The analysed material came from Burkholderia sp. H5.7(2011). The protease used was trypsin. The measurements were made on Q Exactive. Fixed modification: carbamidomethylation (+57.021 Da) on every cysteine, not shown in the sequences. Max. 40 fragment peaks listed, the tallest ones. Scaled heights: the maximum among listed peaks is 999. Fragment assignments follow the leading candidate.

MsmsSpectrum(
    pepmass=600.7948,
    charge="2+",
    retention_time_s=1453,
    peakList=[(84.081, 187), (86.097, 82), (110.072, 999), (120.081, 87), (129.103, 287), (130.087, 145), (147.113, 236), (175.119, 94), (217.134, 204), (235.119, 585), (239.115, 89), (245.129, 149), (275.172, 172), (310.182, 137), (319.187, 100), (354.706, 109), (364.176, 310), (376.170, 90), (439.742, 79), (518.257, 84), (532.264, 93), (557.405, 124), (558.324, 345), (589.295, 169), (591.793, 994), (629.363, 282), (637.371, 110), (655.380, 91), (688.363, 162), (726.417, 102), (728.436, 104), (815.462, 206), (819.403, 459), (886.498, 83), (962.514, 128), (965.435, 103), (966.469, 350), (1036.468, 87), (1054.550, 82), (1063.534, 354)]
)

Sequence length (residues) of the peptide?
Length: 11 residues.

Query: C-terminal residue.
K, that is, lysine.

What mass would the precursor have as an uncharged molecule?
The value is 1199.575 Da, the product of (m/z − 1.00728) and 2.

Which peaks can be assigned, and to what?
84.081 [imm K-NH3], 110.072 [imm H], 120.081 [imm F], 129.103 [y1-H2O], 130.087 [y1-NH3], 147.113 [y1], 217.134 [internal-PF-CO], 235.119 [b2], 245.129 [internal-PF], 275.172 [y3], 364.176 [b3-H2O], 376.170 [internal-PFM], 518.257 [y5], 532.264 [y10 2+], 589.295 [y6], 591.793 [precursor-H2O 2+], 688.363 [y7], 819.403 [y8], 965.435 [b9-H2O], 966.469 [y9], 1036.468 [b10-H2O], 1063.534 [y10]

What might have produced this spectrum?
#1 HPFMVANEGAK, probability 99%

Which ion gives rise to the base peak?
The peak at m/z 110.072 is assigned to imm H, which represents the immonium ion of histidine.

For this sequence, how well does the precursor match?
Referenced to the computed m/z of 600.7951, the error is -0.6 ppm.

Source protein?
ATP synthase gamma chain (atpG, A0A104Q6D9, Burkholderia ubonensis), residues 65 to 75.